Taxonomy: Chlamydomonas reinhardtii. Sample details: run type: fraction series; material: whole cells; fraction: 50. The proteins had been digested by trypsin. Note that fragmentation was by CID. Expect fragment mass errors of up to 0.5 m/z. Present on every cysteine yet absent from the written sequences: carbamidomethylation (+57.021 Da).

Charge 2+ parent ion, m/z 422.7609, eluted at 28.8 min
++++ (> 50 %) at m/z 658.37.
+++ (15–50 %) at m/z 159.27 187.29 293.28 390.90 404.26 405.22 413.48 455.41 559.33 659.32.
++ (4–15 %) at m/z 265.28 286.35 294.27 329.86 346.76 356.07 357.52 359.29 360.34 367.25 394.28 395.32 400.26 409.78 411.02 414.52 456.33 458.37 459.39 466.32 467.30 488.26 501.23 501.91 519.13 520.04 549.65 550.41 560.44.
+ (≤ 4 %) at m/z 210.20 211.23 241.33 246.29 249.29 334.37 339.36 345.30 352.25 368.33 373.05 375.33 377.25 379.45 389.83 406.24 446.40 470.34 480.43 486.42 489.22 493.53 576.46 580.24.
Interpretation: SVVALVEK (strong)
Mods: none; Backbone bonds with an ion: 3 of 7; Neutral mass: 843.507 Da; Stretches of unproven order: S1-V2, A4-L5, V6-K8
Fragment matches:
159.27	a2+
187.29	b2+
286.35	b3+
339.36	b4-H2O+
375.33	y3+
559.33	y5+
560.44	y5+ 13C
658.37	y6+
659.32	y6+ 13C